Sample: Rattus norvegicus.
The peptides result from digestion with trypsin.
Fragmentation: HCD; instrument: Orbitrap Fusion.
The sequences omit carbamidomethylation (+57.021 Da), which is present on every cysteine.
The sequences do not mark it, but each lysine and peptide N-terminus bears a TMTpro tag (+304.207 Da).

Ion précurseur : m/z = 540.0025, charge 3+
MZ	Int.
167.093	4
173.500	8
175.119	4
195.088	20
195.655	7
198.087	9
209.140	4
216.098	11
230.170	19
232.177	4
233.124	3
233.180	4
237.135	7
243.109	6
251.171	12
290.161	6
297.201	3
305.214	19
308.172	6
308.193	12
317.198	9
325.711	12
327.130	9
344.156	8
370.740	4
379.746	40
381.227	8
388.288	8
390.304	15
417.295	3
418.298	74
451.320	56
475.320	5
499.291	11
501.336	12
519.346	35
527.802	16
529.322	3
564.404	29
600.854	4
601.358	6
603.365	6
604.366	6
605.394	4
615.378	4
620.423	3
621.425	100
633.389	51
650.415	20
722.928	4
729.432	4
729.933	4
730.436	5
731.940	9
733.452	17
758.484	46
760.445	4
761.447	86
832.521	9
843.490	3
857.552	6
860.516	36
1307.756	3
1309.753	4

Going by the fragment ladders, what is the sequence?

The precursor, m/z 540.0025 with charge state 3+, has neutral mass 1616.986 Da.

For the y series, read from the C-terminus and start from water plus a proton (19.018):
y1 451.320: +432.302 = K(+304.21)
y2 564.404: +113.084 = L/I
y3 621.425: +57.021 = G
y4 758.484: +137.059 = H
y5 857.552: +99.068 = V
Going from the last y ion to the whole peptide (MH+): 760.44 = a gap, not read here

Series: b; read from: N-terminus; start: a proton (1.007):
b1 418.298: +417.291 = L/I with the terminal +304.21
b2 519.346: +101.048 = T
b3 633.389: +114.043 = N
b4 761.447: +128.058 = Q
b5 860.516: +99.069 = V

Sequence matched: ITNQVHGLK (theoretical mass 1616.986 Da). The steps do not tell L from I, so the letters chosen there are not shown by the ladders.

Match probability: 0.99
Peaks accounted for:
451.320	y1
564.404	y2
621.425	y3
758.484	y4
379.746	y4^2+
857.552	y5
600.854	y8^2+
418.298	b1
519.346	b2
633.389	b3
761.447	b4
860.516	b5
499.291	b6^2+
527.802	b7^2+
501.336	b2-H2O
615.378	b3-H2O
843.490	b5-NH3
390.304	a1
605.394	a3
733.452	a4
832.521	a5
167.093	HG-CO internal
195.088	HG internal
198.087	TN-H2O internal
209.140	VH-CO internal
216.098	TN internal
237.135	VH internal
243.109	NQ internal
308.172	HGL internal
344.156	TNQ internal
305.214	whole tag